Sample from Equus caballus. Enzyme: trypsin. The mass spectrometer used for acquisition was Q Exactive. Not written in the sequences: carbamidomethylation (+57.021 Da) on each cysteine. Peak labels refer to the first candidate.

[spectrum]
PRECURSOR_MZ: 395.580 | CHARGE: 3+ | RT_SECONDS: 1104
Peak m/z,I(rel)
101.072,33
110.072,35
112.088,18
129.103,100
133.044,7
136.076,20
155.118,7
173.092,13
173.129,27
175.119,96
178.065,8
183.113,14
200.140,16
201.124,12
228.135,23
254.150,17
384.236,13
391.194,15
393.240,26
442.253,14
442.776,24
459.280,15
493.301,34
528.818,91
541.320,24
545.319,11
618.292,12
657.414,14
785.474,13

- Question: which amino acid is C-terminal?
  Arginine [R].

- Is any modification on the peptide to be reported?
  No modification to report.

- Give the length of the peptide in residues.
  11 residues in total.

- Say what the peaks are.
  175.12: y1 +R, 459.28: y4 +AGR, 657.41: y6 +VV, 785.47: y7 +Q, 393.24: y7^2+, 442.78: y8^2+ +V, 493.30: y9^2+ +T, 528.82: y10^2+ +A, 200.14: b2 +KA, 442.25: y4-17, 541.32: y5-17, 183.11: b2-17, 173.09: internal AT, 173.13: internal TV-28, 201.12: internal TV, 228.14: internal VQ, 384.24: internal VAGR, 101.07: imm(Q), 112.09: imm(R-17)

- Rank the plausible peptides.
  KATVQVVAGRR 0.99

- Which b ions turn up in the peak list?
  b2.

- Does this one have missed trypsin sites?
  2, C-terminal to K1 and R10.

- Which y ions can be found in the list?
  y1, y4, y6, y7, y8, y9 and y10.

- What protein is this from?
  Thiol proteinase inhibitor (KNG1, A0A5F5PUE2), residues 308 to 318.